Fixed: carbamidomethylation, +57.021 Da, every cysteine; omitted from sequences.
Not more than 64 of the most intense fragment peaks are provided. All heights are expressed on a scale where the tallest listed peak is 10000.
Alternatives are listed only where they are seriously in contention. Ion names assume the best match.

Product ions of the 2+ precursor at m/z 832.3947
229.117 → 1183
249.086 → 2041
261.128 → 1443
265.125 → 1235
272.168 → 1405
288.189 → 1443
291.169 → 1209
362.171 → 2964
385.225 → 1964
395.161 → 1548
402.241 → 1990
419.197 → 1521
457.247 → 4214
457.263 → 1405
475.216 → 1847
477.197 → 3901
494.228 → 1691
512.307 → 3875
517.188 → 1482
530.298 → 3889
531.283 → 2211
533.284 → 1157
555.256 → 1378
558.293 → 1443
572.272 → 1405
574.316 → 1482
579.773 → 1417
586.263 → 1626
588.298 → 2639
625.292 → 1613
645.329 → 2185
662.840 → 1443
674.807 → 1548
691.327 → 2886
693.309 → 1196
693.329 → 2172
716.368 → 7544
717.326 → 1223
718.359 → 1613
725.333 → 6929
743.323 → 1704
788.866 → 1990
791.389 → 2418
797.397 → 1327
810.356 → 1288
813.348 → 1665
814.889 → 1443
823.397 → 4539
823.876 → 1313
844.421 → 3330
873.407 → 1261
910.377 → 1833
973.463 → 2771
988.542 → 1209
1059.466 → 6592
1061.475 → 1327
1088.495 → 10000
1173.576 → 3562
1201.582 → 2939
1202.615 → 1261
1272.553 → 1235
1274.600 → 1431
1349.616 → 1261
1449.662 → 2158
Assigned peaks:
m/z 402.241: y_3 +LNR
m/z 530.298: y_4 +Q
m/z 716.368: y_6 +GE
m/z 844.421: y_7 +Q
m/z 973.463: y_8 +E
m/z 1088.495: y_9 +D
m/z 1201.582: y_10 +L
m/z 674.807: y_11++ +M[Oxidation]
m/z 1449.662: y_12 +T
m/z 725.333: y_12++
m/z 691.327: b_6
m/z 385.225: y_3-NH3
m/z 693.329: y_12-CH4SO++
m/z 512.307: b_5-CH4SO
m/z 558.293: b_5-H2O
m/z 288.189: a_3
m/z 823.397: parent-H2O++
m/z 823.876: parent-NH3++
m/z 362.171: internal ITM[Oxidation]
m/z 477.197: internal TM[Oxidation]LD
Top candidate: TITM[Oxidation]LDEQGEQLNR
Match confidence: confident, 99%
Close rivals: none
PTMs: oxidation on M4
Theoretical neutral mass: 1662.7883 Da
Backbone bonds with an ion: 9 of 13
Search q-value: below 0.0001
Source protein: Synaptosomal-associated protein 23 (Snap23, O09044)
Residues: 41-54
Species: Mus musculus
Observed mass: 1662.775 Da
Residues whose order the peaks leave open: T1-I2, G9-E10, L12-R14

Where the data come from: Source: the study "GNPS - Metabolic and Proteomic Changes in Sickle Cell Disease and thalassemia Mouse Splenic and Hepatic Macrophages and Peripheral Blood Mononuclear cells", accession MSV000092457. Species sampled: Mus musculus. Sample conditions: material: spleen macrophages; health: beta-thalassemia; genotype: Hbbth3/+ (heterozygous beta1/beta2 globin deletion). The digestion used trypsin. The mass spectrometer was timsTOF Pro 2.